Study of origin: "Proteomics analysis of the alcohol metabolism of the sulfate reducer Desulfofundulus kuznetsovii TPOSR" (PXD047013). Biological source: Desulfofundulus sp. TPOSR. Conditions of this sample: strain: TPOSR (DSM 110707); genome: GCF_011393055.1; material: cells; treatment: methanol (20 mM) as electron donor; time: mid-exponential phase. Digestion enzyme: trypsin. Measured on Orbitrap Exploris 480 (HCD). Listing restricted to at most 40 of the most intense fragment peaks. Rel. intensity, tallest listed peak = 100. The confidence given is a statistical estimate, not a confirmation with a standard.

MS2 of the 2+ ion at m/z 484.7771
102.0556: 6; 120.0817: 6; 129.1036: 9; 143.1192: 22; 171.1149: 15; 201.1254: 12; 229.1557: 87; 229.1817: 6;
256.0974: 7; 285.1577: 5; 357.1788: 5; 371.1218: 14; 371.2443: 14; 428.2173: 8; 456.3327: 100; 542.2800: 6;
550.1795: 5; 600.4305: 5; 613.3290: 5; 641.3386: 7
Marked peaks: 229.1557 -> y2 | 171.1149 -> b2 | 357.1788 -> b4 | 428.2173 -> b5 | 143.1192 -> a2 | 285.1577 -> int(AVN)
Hits:
#1 AVADAVNVPL (85%)
Chemical formula: C43H73N11O14
Precursor mass error: +6.0 ppm
Bond coverage: 4 of 9
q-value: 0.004
Measured neutral mass: 967.540 Da
Specificity: one end was not made by the enzyme
Order taken from the database: A1-V2, A3-D4, V6-V8, P9-L10